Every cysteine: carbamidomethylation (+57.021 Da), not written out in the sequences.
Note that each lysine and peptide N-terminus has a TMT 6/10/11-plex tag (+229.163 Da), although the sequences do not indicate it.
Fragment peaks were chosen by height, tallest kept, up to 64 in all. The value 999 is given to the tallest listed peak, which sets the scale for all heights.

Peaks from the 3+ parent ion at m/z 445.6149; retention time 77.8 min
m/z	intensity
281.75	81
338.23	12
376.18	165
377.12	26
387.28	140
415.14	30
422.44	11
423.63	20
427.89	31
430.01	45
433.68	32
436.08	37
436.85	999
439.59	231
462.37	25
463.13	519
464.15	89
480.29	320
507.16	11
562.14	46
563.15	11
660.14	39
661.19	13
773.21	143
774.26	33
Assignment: ITSELVSK
Probability correct: 0.55
Next best: LTDTLVSK 0.40
Another sequence also explains some of the peaks.
Measured neutral mass: 1333.823 Da
Fragment annotation, assuming the first:
281.75: y3(2+)
376.18: y1
377.12: y1 13C
387.28: b5(2+)
436.85: b6(2+)
439.59: p-H2O(3+)
463.13: y2
464.15: y2 13C
480.29: b7(2+)
562.14: y3
563.15: y3 13C
660.14: b4
661.19: b4 13C
773.21: b5
774.26: b5 13C

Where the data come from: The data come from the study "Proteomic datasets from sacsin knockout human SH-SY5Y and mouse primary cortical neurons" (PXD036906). Species: Mus musculus. The enzyme used for digestion was trypsin. Ion dissociation was performed by CID. Fragments were measured at unit resolution, so match them within 0.5 m/z.